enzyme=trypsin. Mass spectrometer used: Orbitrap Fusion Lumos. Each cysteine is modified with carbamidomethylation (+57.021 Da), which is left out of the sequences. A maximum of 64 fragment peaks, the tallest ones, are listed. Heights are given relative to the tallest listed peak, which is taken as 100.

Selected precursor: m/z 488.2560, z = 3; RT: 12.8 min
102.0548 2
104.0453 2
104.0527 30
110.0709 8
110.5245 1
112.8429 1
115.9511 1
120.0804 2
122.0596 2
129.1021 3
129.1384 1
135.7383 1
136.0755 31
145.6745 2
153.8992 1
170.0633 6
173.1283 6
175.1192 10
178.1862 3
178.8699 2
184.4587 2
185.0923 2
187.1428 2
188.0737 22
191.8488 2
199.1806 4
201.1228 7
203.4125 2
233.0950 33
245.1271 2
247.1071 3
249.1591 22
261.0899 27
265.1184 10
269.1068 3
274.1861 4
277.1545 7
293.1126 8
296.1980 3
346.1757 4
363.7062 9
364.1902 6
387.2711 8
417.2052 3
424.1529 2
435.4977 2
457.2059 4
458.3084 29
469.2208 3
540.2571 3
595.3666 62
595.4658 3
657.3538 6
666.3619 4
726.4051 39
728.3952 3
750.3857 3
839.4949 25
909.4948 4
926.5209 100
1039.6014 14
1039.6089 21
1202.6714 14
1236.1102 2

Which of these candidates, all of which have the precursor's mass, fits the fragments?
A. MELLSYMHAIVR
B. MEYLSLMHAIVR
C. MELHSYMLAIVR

Candidate B, MEYLSLMHAIVR. Series b and y, matched ions: 10 for A, 14 for B and 7 for C.

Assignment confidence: 99%
Peaks accounted for:
175.1192: y1
274.1861: y2
387.2711: y3
458.3084: y4
595.3666: y5
726.4051: y6
363.7062: y6++
839.4949: y7
926.5209: y8
1039.6089: y9
1202.6714: y10
666.3619: y11++
261.0899: b2
424.1529: b3
909.4948: y8-NH3
657.3538: y11-H2O++
233.0950: a2
173.1283: internal LS-CO
201.1228: internal LS
249.1591: internal YL-CO
265.1184: internal EY-CO
269.1068: internal MH
277.1545: internal YL
293.1126: internal EY
469.2208: internal SLMH
102.0548: imm(E)
104.0527: imm(M)
110.0709: imm(H)
136.0755: imm(Y)